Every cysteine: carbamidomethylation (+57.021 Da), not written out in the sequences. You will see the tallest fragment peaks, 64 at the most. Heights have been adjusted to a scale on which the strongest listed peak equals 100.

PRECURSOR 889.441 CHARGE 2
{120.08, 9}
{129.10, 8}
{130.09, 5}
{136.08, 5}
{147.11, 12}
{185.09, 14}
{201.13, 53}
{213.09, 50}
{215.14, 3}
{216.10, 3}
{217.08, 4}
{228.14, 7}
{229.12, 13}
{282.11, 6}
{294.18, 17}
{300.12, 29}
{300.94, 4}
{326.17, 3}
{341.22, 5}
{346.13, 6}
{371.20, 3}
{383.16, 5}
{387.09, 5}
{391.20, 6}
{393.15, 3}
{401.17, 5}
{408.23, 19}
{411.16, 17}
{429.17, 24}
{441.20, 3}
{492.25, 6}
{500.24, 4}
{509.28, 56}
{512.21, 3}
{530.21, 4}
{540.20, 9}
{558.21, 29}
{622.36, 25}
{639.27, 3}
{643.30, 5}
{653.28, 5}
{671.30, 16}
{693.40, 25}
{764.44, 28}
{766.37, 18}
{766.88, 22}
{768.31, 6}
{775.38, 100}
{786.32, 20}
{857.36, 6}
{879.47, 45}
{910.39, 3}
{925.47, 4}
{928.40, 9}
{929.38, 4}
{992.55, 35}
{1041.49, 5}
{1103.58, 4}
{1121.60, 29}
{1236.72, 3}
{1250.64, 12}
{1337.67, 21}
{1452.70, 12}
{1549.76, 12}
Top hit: DLPDSEELDAAITNFK
Match confidence: 99%
Elemental formula: C77H120N18O30
Backbone bonds with an ion: 14 of 15
From protein: ATP synthase subunit alpha (atpA, A0AAW9K0G7)
Residues: 480-495
Taxon: Carnobacterium maltaromaticum
Observed mass: 1776.867 Da
Order not shown by the fragments: D1-L2
Assignments:
ion	m/z
y1+ +K	147.11
y2+ +F	294.18
y3+ +N	408.23
y4+ +T	509.28
y5+ +I	622.36
y6+ +A	693.40
y7+ +A	764.44
y8+ +D	879.47
y9+ +L	992.55
y10+ +E	1121.60
y11+ +E	1250.64
y12+ +S	1337.67
y13+ +D	1452.70
y14+ +P	1549.76
y14++	775.38
b2+ +DL	229.12
b3+ +P	326.17
b4+ +D	441.20
b7+ +SEE	786.32
y1-H2O+	129.10
y1-NH3+	130.09
y3-NH3+	391.20
y4-NH3+	492.25
y10-H2O+	1103.58
y14-H2O++	766.37
b6-H2O+	639.27
b7-H2O+	768.31
a2+	201.13
int(PD-CO)	185.09
int(PD)	213.09
int(IT)	215.14
int(TN)	216.10
int(SE)	217.08
int(PDS-H2O)	282.11
int(PDS)	300.12
int(SEE)	346.13
int(LDAA)	371.20
int(PDSE)	429.17
int(PDSEE)	558.21
int(PDSEEL)	671.30
immonium F	120.08
y14-H2O++ isotope	766.88

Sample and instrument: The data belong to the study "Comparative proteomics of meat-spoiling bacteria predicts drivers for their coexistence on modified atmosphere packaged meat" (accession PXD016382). The sample: material: bacterial cells; medium: meat simulation medium; time: exponential growth phase. The sample was digested using trypsin. The mass spectrometer used was Q Exactive HF-X, with HCD as the fragmentation method.